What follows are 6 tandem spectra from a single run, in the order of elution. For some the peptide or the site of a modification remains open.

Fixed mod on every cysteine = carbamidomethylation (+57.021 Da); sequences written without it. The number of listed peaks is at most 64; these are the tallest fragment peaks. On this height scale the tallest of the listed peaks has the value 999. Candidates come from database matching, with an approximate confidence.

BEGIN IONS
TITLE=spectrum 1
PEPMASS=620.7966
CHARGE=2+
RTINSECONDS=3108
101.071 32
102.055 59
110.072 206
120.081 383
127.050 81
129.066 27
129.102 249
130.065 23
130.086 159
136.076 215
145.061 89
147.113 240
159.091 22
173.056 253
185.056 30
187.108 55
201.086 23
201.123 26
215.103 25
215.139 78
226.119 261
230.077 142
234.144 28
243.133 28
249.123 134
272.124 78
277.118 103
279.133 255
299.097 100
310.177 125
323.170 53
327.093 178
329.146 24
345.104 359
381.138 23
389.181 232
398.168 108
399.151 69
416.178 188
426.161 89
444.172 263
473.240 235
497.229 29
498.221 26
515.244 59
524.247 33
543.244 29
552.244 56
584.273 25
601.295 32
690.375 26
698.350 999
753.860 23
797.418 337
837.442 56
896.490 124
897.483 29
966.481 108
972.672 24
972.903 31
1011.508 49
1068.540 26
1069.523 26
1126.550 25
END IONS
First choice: N(+0.98)GGDVVPQYYK (confidence 99%)
Elemental formula: C56H81N13O19; Calculated mass: 1239.5772 Da; Mass error: +1.2 ppm; Explained intensity: 69%; From protein: Zinc fingers and homeoboxes protein 2 (ZHX2, Q9Y6X8); Position in protein: 722-732; Precursor neutral mass: 1239.579 Da
Explained peaks: [(101.071, "immonium Q"), (129.102, "y1-H2O"), (130.086, "y1-NH3"), (136.076, "immonium Y"), (145.061, "a2"), (147.113, "y1"), (173.056, "b2"), (187.108, "int. DV-CO"), (215.103, "int. DV"), (226.119, "int. PQ"), (230.077, "b3"), (272.124, "int. GDV"), (310.177, "y2"), (327.093, "b4-H2O"), (329.146, "int. GGDV"), (345.104, "b4"), (389.181, "int. PQY"), (416.178, "a5"), (426.161, "b5-H2O"), (444.172, "b5"), (473.240, "y3"), (515.244, "a6"), (543.244, "b6"), (552.244, "int. PQYY"), (584.273, "y4-NH3"), (601.295, "y4"), (698.350, "y5"), (797.418, "y6"), (896.490, "y7"), (1011.508, "y8"), (1068.540, "y9")]

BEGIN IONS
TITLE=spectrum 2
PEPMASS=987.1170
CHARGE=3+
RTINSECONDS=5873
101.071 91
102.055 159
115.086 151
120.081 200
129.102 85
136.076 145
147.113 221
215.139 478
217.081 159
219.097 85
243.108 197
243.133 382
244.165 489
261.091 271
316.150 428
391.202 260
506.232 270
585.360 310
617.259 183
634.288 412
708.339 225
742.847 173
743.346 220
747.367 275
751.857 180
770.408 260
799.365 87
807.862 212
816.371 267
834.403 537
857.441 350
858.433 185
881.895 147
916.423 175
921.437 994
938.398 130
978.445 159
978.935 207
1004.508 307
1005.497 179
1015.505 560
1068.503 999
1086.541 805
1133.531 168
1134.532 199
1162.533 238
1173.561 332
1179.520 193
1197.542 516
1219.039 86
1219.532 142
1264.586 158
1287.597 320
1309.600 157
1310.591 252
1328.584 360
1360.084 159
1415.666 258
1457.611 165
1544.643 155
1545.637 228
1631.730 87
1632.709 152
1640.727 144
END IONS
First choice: LEDSEVRSVASNQSEMEFSSLQDM(+15.99)PK (confidence 99%)
Elemental formula: C121H195N33O49S2; Calculated mass: 2958.3223 Da; Mass error: +2.3 ppm; Explained intensity: 81%; From protein: Cell cycle and apoptosis regulator protein 2 (CCAR2, Q8N163); Position in protein: 668-693; Precursor neutral mass: 2958.329 Da
Explained peaks: [(101.071, "immonium Q"), (102.055, "immonium E"), (120.081, "immonium F"), (129.102, "y1-H2O"), (147.113, "y1"), (215.139, "a2"), (217.081, "int. SE"), (243.108, "int. NQ"), (243.133, "b2"), (244.165, "y2"), (261.091, "int. EM"), (316.150, "int. SEV"), (391.202, "y3"), (506.232, "y4"), (617.259, "y5-NH3"), (634.288, "y5"), (708.339, "b13++"), (742.847, "b14-H2O++"), (743.346, "b14-NH3++"), (747.367, "y6"), (751.857, "b14++"), (770.408, "y7-CH4SO"), (807.862, "b15-NH3++"), (816.371, "b15++"), (834.403, "y7"), (881.895, "b16++"), (916.423, "b8"), (921.437, "y8"), (1004.508, "y9-CH4SO"), (1015.505, "b9"), (1068.503, "y9"), (1086.541, "b10"), (1173.561, "b11"), (1179.520, "y10-H2O"), (1197.542, "y10"), (1219.039, "b22-NH3++"), (1219.532, "b22-NH3++ isotope"), (1264.586, "y11-CH4SO"), (1287.597, "b12"), (1310.591, "y11-H2O"), (1328.584, "y11"), (1415.666, "b13"), (1457.611, "y12"), (1544.643, "y13"), (1545.637, "y13 isotope"), (1631.730, "b15")]

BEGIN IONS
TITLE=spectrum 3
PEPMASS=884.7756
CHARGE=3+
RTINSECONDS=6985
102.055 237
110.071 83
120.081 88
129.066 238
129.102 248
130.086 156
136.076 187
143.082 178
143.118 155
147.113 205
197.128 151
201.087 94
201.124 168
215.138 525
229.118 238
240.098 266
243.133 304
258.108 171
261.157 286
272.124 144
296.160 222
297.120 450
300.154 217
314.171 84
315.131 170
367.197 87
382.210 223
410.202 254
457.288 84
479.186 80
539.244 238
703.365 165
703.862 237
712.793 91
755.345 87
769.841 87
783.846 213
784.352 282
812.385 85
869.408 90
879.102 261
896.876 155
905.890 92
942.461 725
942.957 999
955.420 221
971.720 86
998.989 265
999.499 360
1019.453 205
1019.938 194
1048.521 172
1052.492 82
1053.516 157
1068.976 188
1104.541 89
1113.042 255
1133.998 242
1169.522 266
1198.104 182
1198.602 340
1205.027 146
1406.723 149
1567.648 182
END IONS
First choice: EQGLEVLPEHDPIRDQSWYVNK (confidence 90%)
Elemental formula: C118H178N32O38; Calculated mass: 2651.2980 Da; Mass error: +2.6 ppm; Explained intensity: 51%; From protein: Probable JmjC domain-containing histone demethylation protein 2C (JMJD1C, Q15652); Position in protein: 2412-2433; Precursor neutral mass: 2651.305 Da
Explained peaks: [(102.055, "a1"), (110.071, "immonium H"), (129.102, "y1-H2O"), (130.086, "y1-NH3"), (136.076, "immonium Y"), (147.113, "y1"), (240.098, "b2-H2O"), (258.108, "b2"), (261.157, "y2"), (297.120, "b3-H2O"), (300.154, "int. GLE"), (315.131, "b3"), (410.202, "b4-H2O"), (479.186, "int. PEHD"), (539.244, "b5-H2O"), (703.365, "y11++"), (703.862, "y11++ isotope"), (879.102, "prec-NH3+++"), (942.461, "y15++"), (942.957, "y15++ isotope"), (998.989, "y16++"), (1048.521, "y17++"), (1104.541, "y18-NH3++"), (1113.042, "y18++"), (1198.104, "y20++"), (1198.602, "y20++ isotope")]

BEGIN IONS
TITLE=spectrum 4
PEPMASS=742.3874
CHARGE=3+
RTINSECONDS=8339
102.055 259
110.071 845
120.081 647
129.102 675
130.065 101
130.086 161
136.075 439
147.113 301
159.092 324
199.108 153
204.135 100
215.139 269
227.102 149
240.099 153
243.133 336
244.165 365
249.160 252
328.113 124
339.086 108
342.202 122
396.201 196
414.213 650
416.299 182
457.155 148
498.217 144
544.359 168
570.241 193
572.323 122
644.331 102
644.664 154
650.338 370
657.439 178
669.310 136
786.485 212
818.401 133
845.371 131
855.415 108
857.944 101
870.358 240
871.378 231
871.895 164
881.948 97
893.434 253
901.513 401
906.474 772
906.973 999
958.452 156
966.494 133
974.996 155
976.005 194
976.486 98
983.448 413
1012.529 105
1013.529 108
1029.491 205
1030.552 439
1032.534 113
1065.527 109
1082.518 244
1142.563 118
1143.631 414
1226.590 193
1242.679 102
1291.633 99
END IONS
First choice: YIHPDDELVLEDELQRIK (confidence 99%)
Elemental formula: C99H157N25O33; Calculated mass: 2224.1376 Da; Mass error: +1.3 ppm; Explained intensity: 68%; From protein: DNA polymerase delta subunit 2 (POLD2, P49005); Position in protein: 126-143; Precursor neutral mass: 2224.140 Da
Explained peaks: [(102.055, "immonium E"), (110.071, "immonium H"), (129.102, "y1-H2O"), (130.086, "y1-NH3"), (136.075, "immonium Y"), (147.113, "y1"), (215.139, "int. EL-CO"), (243.133, "int. EL"), (249.160, "a2"), (328.113, "int. PDD"), (342.202, "int. ELV"), (396.201, "b3-H2O"), (414.213, "b3"), (416.299, "y3"), (457.155, "int. PDDE"), (544.359, "y4"), (570.241, "int. PDDEL"), (572.323, "y9++"), (650.338, "y16+++"), (657.439, "y5"), (669.310, "int. PDDELV"), (786.485, "y6"), (857.944, "y14++"), (870.358, "b7"), (901.513, "y7"), (906.474, "y15++"), (906.973, "y15++ isotope"), (966.494, "y16-NH3++"), (974.996, "y16++"), (983.448, "b8"), (1012.529, "y8-H2O"), (1013.529, "y8-NH3"), (1030.552, "y8"), (1082.518, "b9"), (1143.631, "y9")]

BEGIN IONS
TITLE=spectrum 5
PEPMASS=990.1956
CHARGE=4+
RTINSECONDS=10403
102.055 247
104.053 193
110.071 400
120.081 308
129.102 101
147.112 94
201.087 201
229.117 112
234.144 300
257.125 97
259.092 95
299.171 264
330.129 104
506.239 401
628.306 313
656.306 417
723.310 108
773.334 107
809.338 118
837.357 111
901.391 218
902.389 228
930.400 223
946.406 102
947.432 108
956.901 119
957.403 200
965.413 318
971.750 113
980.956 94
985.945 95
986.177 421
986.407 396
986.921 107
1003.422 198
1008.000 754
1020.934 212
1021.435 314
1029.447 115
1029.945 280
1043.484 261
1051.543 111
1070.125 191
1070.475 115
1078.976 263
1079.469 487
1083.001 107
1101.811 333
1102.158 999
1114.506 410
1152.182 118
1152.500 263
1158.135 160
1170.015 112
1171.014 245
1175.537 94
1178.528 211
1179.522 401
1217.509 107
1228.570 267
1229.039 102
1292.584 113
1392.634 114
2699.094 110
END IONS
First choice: VAEDLESEGLMAEEVQAVQQQEVYGM(+15.99)MPRDETDSK (confidence 50%); alternatively VAEDLESEGLMAEEVQAVQQQEVYGMM(+15.99)PRDETDSK (confidence 40%)
The fragments leave the site open.
From protein: Spectrin alpha chain, non-erythrocytic 1 (SPTAN1, Q13813); Position in protein: 1153-1187; Precursor neutral mass: 3956.753 Da
Explained peaks (first sequence): [(102.055, "immonium E"), (104.053, "immonium M"), (129.102, "y1-H2O"), (147.112, "y1"), (234.144, "y2"), (299.171, "int. VQA"), (330.129, "int. AEE"), (723.310, "y12++"), (837.357, "y14++"), (901.391, "y15++"), (930.400, "b9"), (947.432, "y8"), (956.901, "y16-NH3++"), (957.403, "y16-NH3++ isotope"), (965.413, "y16++"), (985.945, "prec-NH3++++"), (1020.934, "y17-NH3++"), (1021.435, "y17-NH3++ isotope"), (1029.447, "y17++"), (1029.945, "y17++ isotope"), (1043.484, "b10"), (1070.475, "y18-NH3++"), (1078.976, "y18++"), (1079.469, "y18++ isotope"), (1114.506, "y19++"), (1170.015, "y20-NH3++"), (1178.528, "y20++"), (1292.584, "y22++"), (1392.634, "y24++")]

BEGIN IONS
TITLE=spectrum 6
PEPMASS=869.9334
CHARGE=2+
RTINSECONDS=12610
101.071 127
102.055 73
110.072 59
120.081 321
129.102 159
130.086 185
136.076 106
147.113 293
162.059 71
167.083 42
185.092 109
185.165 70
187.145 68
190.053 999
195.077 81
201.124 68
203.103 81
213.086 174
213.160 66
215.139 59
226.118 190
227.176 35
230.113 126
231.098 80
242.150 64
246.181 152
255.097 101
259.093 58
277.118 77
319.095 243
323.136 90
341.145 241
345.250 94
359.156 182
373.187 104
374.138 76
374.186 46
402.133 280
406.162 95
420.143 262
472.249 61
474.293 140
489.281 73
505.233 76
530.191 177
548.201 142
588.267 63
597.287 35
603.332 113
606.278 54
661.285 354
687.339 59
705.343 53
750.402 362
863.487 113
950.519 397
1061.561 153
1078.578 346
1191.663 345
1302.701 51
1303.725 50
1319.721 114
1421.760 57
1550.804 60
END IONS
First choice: (+42.01)-M(+15.99)ETQLQSIFEEVVK (confidence 99%)
Elemental formula: C76H123N17O27S; Calculated mass: 1737.8495 Da; Mass error: +1.6 ppm; Explained intensity: 81%; From protein: Mediator of RNA polymerase II transcription subunit 23 (MED23, Q9ULK4); Position in protein: 1-14; Precursor neutral mass: 1737.852 Da
Explained peaks: [(101.071, "immonium Q"), (102.055, "immonium E"), (120.081, "immonium F"), (129.102, "y1-H2O"), (130.086, "y1-NH3"), (147.113, "y1"), (162.059, "a1"), (190.053, "b1"), (201.124, "int. SI"), (203.103, "int. ET-CO"), (213.086, "int. ET-H2O"), (230.113, "int. TQ"), (231.098, "int. ET"), (242.150, "int. QL"), (246.181, "y2"), (255.097, "b2-CH4SO"), (259.093, "int. EE"), (277.118, "int. FE"), (319.095, "b2"), (341.145, "int. ETQ-H2O"), (345.250, "y3"), (359.156, "int. ETQ"), (402.133, "b3-H2O"), (406.162, "int. FEE"), (420.143, "b3"), (474.293, "y4"), (505.233, "int. FEEV"), (530.191, "b4-H2O"), (548.201, "b4"), (597.287, "b5-CH4SO"), (603.332, "y5"), (661.285, "b5"), (750.402, "y6"), (863.487, "y7"), (950.519, "y8"), (1061.561, "y9-NH3"), (1078.578, "y9"), (1191.663, "y10"), (1302.701, "y11-NH3"), (1319.721, "y11")]

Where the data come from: The sample under study is from Homo sapiens. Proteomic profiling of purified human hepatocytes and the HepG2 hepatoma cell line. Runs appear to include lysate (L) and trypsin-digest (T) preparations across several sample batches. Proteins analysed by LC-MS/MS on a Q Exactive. Experimental condition: method: Q Exactive, LC-MS/MS. Peptides were generated by digestion with trypsin. Fragment ions were generated by HCD.